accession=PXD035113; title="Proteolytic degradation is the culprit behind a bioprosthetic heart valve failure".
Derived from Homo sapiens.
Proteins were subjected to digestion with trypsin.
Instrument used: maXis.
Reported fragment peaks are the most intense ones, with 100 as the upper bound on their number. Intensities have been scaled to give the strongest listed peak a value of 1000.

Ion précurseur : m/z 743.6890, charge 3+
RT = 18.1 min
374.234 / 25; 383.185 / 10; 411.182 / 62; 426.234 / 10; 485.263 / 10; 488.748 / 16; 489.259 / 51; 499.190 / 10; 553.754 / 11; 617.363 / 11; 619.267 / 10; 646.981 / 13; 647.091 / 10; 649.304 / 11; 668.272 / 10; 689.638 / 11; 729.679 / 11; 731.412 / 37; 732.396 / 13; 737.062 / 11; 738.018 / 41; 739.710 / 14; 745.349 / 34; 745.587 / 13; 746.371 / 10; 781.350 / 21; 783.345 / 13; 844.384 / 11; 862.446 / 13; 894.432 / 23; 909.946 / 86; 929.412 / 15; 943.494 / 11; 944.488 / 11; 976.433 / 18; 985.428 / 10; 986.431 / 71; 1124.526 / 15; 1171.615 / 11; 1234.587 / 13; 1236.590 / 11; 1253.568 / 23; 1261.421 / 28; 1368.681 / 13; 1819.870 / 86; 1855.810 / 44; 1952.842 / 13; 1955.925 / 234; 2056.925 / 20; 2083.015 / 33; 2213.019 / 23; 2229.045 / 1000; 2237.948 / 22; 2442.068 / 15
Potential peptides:
  C(cam)IHPC(cam)IITEENMNKN(deam)NIK (0.65)
  C(cam)IHPC(cam)IITEENMNKNN(deam)IK (0.30)
Localization is not certain.
Protein: Complement factor H-related protein 3 (CFHR3, Q02985) | Residues: 264-281
Annotated peaks, taking the likeliest candidate: precursor (2229.045), y16 (1955.925), y15^2 (909.946), b3 (411.182), y4 (489.259), b15 (1855.810), precursor-NH3^3 (738.018), y6 (731.412), y3 (374.234), b10 (1253.568), b7 (894.432), b6 (781.350), b16-H2O^2 (976.433), y8^2 (488.748), b9 (1124.526), b16-NH3 (1952.842), y10 (1234.587), y7 (862.446), b9-H2O^2 (553.754), y5 (617.363), b5 (668.272), a3 (383.185), b16^2 (985.428)